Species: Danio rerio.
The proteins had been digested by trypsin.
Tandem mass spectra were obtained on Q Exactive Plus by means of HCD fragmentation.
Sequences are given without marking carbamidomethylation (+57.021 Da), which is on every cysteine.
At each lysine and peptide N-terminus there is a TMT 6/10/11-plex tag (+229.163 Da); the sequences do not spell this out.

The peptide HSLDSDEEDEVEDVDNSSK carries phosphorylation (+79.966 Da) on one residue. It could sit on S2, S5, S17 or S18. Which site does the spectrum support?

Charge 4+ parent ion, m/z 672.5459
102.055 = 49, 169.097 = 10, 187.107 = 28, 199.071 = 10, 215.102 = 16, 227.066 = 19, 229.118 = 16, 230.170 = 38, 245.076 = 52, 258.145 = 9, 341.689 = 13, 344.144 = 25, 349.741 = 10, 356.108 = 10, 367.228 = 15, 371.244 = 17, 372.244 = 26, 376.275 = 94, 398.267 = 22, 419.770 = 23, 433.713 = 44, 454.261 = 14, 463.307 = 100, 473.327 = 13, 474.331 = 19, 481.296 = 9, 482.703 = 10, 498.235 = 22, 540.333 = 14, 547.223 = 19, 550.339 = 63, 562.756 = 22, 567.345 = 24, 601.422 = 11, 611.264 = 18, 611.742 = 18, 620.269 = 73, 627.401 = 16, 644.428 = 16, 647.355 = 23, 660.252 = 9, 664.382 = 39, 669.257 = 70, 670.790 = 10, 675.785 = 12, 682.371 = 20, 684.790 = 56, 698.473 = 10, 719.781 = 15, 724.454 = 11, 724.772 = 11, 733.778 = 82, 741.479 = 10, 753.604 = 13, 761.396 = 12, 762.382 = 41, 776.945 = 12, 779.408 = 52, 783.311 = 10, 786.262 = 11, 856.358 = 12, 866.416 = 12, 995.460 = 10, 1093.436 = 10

Site = S5; peptide = HSLDS[Phospho]DEEDEVEDVDNSSK. b2 at 454.261, b3 at 567.345 and b4 at 682.371 will fit S5 but will not fit S2. y3 at 550.339, b9^2 at 669.257 and b10^2 at 733.778: consistent with S5, not with S17. With the modification on S5 there is a fit to y2 at 463.307, b9^2 at 669.257 and b10^2 at 733.778; with it on S18 there is not.

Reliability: 0.99
What each peak is:
mz,ion
376.275,y1
463.307,y2
550.339,y3
664.382,y4
779.408,y5
367.228,b1
454.261,b2
567.345,b3
682.371,b4
341.689,b4^2
482.703,b6^2
1093.436,b7
547.223,b7^2
611.742,b8^2
669.257,b9^2
733.778,b10^2
783.311,b11^2
647.355,y4-NH3
761.396,y5-H2O
762.382,y5-NH3
866.416,b6-H3PO4
433.713,b6-H3PO4^2
995.460,b7-H3PO4
498.235,b7-H3PO4^2
562.756,b8-H3PO4^2
620.269,b9-H3PO4^2
660.252,b9-H2O^2
684.790,b10-H3PO4^2
724.772,b10-H2O^2
856.358,b13-H3PO4^2
187.107,DV-CO internal
215.102,DV internal
227.066,DE-H2O internal
229.118,LD internal
245.076,DE internal
344.144,DEV internal
102.055,E immonium
230.170,intact tag